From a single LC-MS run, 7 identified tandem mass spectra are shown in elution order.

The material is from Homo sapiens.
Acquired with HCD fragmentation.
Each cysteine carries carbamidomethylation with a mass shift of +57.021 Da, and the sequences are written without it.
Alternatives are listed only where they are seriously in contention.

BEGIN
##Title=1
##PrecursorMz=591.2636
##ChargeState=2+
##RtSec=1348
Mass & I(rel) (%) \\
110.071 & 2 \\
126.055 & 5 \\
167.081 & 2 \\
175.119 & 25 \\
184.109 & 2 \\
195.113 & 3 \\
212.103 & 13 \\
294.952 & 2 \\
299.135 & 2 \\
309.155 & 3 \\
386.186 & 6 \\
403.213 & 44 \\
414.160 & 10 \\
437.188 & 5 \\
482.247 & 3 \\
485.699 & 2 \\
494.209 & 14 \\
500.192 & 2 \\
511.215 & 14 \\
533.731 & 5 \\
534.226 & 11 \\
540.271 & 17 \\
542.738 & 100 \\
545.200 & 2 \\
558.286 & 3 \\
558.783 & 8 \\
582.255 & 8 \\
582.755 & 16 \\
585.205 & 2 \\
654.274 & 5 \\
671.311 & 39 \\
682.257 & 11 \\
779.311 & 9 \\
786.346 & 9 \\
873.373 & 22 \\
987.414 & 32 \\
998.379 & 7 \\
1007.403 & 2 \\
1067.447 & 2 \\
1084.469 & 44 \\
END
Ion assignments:
110.07  imm(H)
175.12  y1
184.11  int PN-CO
195.11  b2
212.10  int PN
299.14  int PNS
309.16  b3
386.19  y3-NH3
403.21  y3
414.16  int PNSD
437.19  y7²⁺
485.70  y8-NH3²⁺
494.21  y8²⁺
511.22  b5
533.73  y9-H2O²⁺
534.23  y9-NH3²⁺
540.27  y4
542.74  y9²⁺
545.20  int PNSDM
582.26  prec-H2O²⁺
582.76  prec-NH3²⁺
671.31  y5
682.26  int PNSDMH
779.31  b7
786.35  y6
873.37  y7
987.41  y8
1007.40  b9
1067.45  y9-NH3
1084.47  y9
Potential peptides:
#1 PPNSDMHPMR (near certain, 99%)
Mass error: +0.8 ppm
Share of listed intensity explained: 93%
Residues whose order the peaks leave open: P8-M9

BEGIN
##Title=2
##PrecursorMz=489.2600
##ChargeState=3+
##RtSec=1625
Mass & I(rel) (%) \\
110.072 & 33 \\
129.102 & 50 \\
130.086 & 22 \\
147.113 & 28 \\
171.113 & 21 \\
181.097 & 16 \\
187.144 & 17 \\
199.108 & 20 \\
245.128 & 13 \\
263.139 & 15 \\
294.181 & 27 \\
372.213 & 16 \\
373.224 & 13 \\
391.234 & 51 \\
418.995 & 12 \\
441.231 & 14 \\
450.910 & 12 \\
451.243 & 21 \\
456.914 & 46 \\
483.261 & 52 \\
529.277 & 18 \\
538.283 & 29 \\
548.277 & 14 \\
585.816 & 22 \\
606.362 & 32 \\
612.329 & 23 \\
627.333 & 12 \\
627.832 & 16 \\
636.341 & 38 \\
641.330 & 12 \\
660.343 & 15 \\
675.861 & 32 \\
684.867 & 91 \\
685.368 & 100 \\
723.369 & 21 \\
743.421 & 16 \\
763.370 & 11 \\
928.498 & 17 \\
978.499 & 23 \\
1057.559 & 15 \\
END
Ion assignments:
110.07  imm(H)
129.10  y1-H2O
130.09  y1-NH3
147.11  y1
171.11  int PT-CO
181.10  int PT-H2O
199.11  int PT
245.13  int PF
294.18  y2
372.21  y6²⁺
373.22  y3-H2O
391.23  y3
441.23  int PTLE
456.91  y12³⁺
483.26  prec-H2O³⁺
529.28  y9²⁺
538.28  b5
585.82  y10²⁺
606.36  y5
627.33  y11-H2O²⁺
627.83  y11-NH3²⁺
636.34  y11²⁺
660.34  b12²⁺
675.86  y12-H2O²⁺
684.87  y12²⁺
685.37  y12²⁺ M+1
723.37  b7
743.42  y6
928.50  y8
Potential peptides:
#1 PPTLEGQHSKPFK (very likely, 90%)
Mass error: -9.8 ppm
Share of listed intensity explained: 83%
Residues whose order the peaks leave open: G6-Q7, S9-K10

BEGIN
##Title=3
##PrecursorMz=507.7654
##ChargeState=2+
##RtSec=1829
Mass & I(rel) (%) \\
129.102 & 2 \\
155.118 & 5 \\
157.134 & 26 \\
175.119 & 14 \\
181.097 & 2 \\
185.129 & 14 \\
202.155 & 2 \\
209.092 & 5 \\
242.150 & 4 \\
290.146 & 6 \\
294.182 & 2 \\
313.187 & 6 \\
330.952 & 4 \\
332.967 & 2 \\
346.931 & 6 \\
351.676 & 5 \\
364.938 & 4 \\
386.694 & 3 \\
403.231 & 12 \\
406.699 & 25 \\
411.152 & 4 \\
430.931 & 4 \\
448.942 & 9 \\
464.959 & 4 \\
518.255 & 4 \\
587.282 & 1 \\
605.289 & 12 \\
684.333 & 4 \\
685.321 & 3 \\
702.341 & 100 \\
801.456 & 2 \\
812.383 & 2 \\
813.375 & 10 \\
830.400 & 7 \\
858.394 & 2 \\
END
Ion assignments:
157.13  a2
175.12  y1
185.13  b2
242.15  int LQ
290.15  y2
313.19  b3
351.68  y6²⁺
403.23  y3
406.70  y7-H2O²⁺
518.26  y4
587.28  y5-H2O
605.29  y5
684.33  y6-H2O
685.32  y6-NH3
702.34  y6
812.38  y7-H2O
813.38  y7-NH3
830.40  y7
Potential peptides:
#1 ALQPSDLDR (near certain, 99%)
Mass error: +2.0 ppm
Share of listed intensity explained: 80%
Residues whose order the peaks leave open: A1-L2

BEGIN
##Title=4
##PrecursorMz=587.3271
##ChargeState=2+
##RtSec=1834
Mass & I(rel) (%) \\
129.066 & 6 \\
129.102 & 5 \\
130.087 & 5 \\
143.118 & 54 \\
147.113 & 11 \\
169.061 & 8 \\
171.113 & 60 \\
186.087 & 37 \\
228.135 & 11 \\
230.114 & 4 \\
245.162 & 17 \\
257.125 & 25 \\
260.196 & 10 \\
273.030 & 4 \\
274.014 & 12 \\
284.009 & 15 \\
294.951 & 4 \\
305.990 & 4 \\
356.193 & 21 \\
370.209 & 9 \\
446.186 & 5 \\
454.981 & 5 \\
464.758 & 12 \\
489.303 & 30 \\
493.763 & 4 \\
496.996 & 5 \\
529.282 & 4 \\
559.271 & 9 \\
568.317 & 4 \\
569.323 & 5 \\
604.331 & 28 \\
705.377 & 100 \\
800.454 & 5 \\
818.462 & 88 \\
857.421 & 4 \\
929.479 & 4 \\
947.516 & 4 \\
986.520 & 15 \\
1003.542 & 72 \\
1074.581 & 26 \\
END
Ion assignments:
129.07  int AG
129.10  y1-H2O
130.09  y1-NH3
143.12  a2
147.11  y1
171.11  b2
186.09  int GQ
228.14  b3
230.11  int TQ
257.13  int AGQ
260.20  y2
356.19  b4
370.21  int AGQL
446.19  int TDTQ
464.76  y8-H2O²⁺
489.30  y4
493.76  y9-NH3²⁺
529.28  y10-NH3²⁺
604.33  y5
705.38  y6
800.45  y7-H2O
818.46  y7
986.52  y9-NH3
1003.54  y9
1074.58  y10
Potential peptides:
#1 VAGQLTDTQIK (near certain, 99%)
Mass error: -0.4 ppm
Share of listed intensity explained: 86%
Residues whose order the peaks leave open: T8-Q9

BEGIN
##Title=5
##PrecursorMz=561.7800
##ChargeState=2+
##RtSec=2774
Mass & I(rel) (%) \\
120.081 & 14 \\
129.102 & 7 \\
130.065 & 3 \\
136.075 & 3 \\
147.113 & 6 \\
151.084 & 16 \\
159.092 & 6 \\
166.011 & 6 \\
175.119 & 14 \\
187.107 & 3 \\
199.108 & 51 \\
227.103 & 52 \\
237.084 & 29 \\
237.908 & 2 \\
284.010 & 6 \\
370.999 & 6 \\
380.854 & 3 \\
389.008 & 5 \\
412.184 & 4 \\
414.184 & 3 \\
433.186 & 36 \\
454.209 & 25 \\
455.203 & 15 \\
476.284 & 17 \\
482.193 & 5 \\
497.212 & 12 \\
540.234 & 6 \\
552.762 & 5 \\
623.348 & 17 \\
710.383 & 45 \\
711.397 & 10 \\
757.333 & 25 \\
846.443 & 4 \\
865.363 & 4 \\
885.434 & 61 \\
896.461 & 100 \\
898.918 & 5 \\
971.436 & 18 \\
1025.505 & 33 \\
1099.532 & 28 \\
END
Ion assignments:
120.08  imm(F)
159.09  imm(W)
175.12  y1
199.11  a2
227.10  b2
476.28  y4
623.35  y5
710.38  y6
896.46  y7
1025.51  y8
Potential peptides:
#1 PEWSFTTVR (very likely, 90%)
Mass error: -4.5 ppm
Share of listed intensity explained: 49%
Residues whose order the peaks leave open: T6-V8

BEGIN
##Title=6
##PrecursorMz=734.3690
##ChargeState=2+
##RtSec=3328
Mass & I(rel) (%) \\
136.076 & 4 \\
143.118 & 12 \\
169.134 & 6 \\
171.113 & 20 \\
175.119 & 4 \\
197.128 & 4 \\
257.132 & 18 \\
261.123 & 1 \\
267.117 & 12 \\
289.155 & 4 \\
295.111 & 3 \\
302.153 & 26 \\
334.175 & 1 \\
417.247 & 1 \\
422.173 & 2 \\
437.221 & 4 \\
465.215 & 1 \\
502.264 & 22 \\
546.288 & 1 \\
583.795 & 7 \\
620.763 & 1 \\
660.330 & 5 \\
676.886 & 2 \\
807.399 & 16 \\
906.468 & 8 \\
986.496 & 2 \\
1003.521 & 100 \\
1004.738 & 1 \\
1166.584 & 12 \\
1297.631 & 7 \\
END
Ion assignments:
136.08  imm(Y)
143.12  a2
169.13  int PV-CO
171.11  b2
175.12  y1
197.13  int PV
261.12  int YP
267.12  int MY-CO
295.11  int MY
302.15  b3
417.25  y3
437.22  a4
465.22  b4
502.26  y8²⁺
546.29  y4
583.80  y9²⁺
660.33  y5
807.40  y6
906.47  y7
986.50  y8-NH3
1003.52  y8
1166.58  y9
1297.63  y10
Potential peptides:
#1 AVMYPVFNELER (near certain, 99%)
Mass error: +0.5 ppm
Share of listed intensity explained: 90%
Residues whose order the peaks leave open: A1-V2, L10-E11

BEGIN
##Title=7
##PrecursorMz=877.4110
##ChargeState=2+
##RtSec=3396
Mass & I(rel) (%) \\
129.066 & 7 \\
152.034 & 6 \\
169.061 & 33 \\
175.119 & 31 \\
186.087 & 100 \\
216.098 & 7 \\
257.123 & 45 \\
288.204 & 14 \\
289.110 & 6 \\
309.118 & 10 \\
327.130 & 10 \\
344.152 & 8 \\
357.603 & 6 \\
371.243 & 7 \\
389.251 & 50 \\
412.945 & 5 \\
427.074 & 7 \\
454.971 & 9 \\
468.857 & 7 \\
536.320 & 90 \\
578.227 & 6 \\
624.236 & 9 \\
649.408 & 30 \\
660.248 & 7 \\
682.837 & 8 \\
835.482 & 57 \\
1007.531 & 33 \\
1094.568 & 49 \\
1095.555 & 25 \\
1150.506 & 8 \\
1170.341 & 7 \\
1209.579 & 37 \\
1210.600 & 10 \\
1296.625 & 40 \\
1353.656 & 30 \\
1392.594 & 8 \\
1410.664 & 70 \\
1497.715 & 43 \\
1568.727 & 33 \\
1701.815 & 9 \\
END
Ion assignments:
169.06  b2-NH3
175.12  y1
186.09  b2
216.10  int ASG
257.12  b3
288.20  y2
327.13  b4-NH3
344.15  b4
371.24  y3-H2O
389.25  y3
536.32  y4
649.41  y5
660.25  b8
835.48  y6
1007.53  y8
1094.57  y9
1209.58  y10
1296.63  y11
1353.66  y12
1410.66  y13
1497.72  y14
1568.73  y15
Potential peptides:
#1 GQASGGSDSGDWIFTIR (near certain, 99%)
Mass error: +0.4 ppm
Share of listed intensity explained: 84%
Residues whose order the peaks leave open: G1-Q2, G10-D11